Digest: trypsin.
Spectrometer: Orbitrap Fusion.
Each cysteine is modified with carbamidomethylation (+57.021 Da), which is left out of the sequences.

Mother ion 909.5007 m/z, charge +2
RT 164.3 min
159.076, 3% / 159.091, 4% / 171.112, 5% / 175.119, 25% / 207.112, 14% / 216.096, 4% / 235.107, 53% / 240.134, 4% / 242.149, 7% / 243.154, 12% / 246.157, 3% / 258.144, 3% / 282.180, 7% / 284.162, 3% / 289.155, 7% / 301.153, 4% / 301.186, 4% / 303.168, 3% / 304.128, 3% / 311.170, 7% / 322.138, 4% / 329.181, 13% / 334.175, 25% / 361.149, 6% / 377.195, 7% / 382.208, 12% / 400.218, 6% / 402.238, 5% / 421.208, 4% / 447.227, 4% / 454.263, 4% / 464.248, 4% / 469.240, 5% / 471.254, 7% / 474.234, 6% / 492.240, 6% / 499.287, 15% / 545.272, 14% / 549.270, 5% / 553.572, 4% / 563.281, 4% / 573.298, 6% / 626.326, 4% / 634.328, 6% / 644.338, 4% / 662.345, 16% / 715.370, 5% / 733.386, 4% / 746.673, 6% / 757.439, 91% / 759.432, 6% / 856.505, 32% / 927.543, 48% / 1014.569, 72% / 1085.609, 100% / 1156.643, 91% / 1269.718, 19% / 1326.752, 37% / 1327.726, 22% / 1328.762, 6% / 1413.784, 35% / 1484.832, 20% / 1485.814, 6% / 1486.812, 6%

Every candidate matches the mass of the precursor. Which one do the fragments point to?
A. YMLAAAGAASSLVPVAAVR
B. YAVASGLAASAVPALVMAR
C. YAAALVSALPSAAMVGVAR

Answer: B (YAVASGLAASAVPALVMAR). Matched b and y ions stand at 1 for A, 19 for B and 5 for C.

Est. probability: 99%
Assigned peaks: 175.12 -> y1 +R | 246.16 -> y2 +A | 377.20 -> y3 +M | 757.44 -> y7 | 856.51 -> y8 +V | 927.54 -> y9 +A | 1014.57 -> y10 +S | 1085.61 -> y11 +A | 1156.64 -> y12 +A | 1269.72 -> y13 +L | 1326.75 -> y14 +G | 1413.78 -> y15 +S | 1484.83 -> y16 +A | 235.11 -> b2 +YA | 334.18 -> b3 +V | 492.24 -> b5 +AS | 549.27 -> b6 +G | 662.35 -> b7 +L | 733.39 -> b8 +A | 474.23 -> b5-18 | 644.34 -> b7-18 | 715.37 -> b8-18 | 207.11 -> a2 | 464.25 -> a5 | 159.08 -> AS internal | 171.11 -> AV internal | 216.10 -> ASG internal | 240.13 -> VAS-18 internal | 242.15 -> AVA internal | 258.14 -> VAS internal | 282.18 -> PAL internal | 329.18 -> AVAS internal